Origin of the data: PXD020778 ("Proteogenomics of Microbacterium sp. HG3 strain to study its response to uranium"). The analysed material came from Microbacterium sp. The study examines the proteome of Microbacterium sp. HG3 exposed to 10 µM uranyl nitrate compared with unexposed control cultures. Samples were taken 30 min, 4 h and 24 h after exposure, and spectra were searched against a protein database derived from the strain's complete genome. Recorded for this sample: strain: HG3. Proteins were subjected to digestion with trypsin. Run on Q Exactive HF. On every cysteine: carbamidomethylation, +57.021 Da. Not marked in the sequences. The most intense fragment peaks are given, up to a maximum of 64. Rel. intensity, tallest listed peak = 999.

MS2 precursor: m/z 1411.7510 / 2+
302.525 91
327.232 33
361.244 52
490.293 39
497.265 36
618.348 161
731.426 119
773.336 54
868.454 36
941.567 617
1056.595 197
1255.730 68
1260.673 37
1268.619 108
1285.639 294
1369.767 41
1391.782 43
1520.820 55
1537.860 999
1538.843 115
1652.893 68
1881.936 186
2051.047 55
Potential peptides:
  VSLGGVTSANNGLDPANAKDPILQETIK (confidence 90%)
Modified residues: none
Calculated mass: 2821.4822 Da
Precursor mass error: +1.9 ppm
Bond coverage: 10 of 27
Neutral mass: 2821.487 Da
Order not fixed by the main ion series: V1-L13, P15-A16, A18-K19, P21-I22, T26-K28
Assignments: y14 (1537.860), y8 (941.567), b14 (1285.639), y9 (1056.595), b20 (1881.936), y5 (618.348), y6 (731.426), b14-NH3 (1268.619), y15 (1652.893), y11 (1255.730), y14-NH3 (1520.820), y3 (361.244), y12 (1369.767), y4 (490.293), b10-H2O (868.454)